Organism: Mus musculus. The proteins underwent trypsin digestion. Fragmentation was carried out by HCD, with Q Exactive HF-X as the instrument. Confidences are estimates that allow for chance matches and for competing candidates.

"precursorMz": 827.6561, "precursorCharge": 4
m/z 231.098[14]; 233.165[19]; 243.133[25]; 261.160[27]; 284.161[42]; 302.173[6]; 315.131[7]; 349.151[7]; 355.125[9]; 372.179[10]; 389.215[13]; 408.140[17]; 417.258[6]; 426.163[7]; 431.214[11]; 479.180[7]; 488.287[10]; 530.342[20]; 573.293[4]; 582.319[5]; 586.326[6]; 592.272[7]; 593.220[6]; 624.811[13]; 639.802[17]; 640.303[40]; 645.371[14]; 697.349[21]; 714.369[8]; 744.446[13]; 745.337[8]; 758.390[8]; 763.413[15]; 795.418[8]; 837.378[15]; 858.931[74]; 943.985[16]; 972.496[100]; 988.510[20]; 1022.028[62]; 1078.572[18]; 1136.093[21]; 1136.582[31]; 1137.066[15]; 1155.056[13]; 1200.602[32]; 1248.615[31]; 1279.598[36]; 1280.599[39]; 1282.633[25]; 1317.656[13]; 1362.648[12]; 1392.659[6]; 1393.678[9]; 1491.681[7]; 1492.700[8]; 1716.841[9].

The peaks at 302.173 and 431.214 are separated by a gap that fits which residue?
Between the peaks lies a gap of 129.041, matching glutamate (E), for which the residue mass is 129.043.

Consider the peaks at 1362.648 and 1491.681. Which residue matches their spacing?
The interval measures 129.033 and matches glutamate (E), residue mass 129.043.

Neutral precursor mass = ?
The expression (m/z − 1.00728) × 4 evaluates to 3306.595 Da.

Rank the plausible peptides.
STLEENAYEDIVGGLPKENPYEDVDLKNR, very high

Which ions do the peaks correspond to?
m/z 243.133: int LE
m/z 284.161: b_3-H2O+
m/z 302.173: b_3+
m/z 315.131: int ENA
m/z 349.151: int NAY
m/z 372.179: int LEE
m/z 408.140: int YED
m/z 417.258: y_3+
m/z 431.214: b_4+
m/z 479.180: int AYED
m/z 530.342: y_4+
m/z 624.811: y_10++
m/z 645.371: y_5+
m/z 744.446: y_6+
m/z 745.337: b_7+
m/z 858.931: y_14++
m/z 943.985: y_16++
m/z 972.496: y_17++
m/z 988.510: y_8+
m/z 1022.028: y_18++
m/z 1078.572: y_19++
m/z 1136.093: y_20++
m/z 1200.602: y_21++
m/z 1248.615: y_10+
m/z 1317.656: y_23++
m/z 1362.648: y_11+
m/z 1491.681: y_12+
m/z 1716.841: y_14+

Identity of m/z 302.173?
m/z 302.173 is labelled b_3+, which refers to the first 3 residues (STL), charge 1+.